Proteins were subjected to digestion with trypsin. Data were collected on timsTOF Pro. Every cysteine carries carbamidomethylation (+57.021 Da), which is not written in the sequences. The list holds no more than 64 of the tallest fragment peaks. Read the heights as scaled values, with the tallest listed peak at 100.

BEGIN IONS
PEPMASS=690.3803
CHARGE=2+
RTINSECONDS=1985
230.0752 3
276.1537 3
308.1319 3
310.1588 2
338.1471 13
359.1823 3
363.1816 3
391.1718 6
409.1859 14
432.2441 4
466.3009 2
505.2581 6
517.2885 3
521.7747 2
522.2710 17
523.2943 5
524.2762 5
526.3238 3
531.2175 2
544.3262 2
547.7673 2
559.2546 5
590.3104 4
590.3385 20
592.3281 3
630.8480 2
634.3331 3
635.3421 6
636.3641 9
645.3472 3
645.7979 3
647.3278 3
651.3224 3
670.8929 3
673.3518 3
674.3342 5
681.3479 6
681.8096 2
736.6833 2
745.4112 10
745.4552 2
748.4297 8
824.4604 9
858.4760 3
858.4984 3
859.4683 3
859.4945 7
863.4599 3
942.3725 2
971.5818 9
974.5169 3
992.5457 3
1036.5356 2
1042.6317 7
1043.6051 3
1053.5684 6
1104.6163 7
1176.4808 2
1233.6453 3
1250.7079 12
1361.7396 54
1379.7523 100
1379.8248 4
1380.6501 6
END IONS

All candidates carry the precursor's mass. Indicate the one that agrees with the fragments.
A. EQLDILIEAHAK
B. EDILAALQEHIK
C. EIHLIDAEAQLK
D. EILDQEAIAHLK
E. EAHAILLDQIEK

Answer: E
Matched b and y ions by option: 2 for A, 2 for B, 2 for C, 2 for D and 16 for E.

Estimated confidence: 0.99
Ion assignments:
- y2+, 276.1537
- b3+, 338.1471
- b4-H2O+, 391.1718
- b4+, 409.1859
- y4+, 517.2885
- b5+, 522.2710
- y10++, 590.3385
- b6+, 635.3421
- y6+, 745.4112
- b7+, 748.4297
- y7+, 858.4984
- b8+, 863.4599
- y8+, 971.5818
- y9+, 1042.6317
- b10+, 1104.6163
- b11+, 1233.6453
- y11+, 1250.7079
- parent+, 1379.7523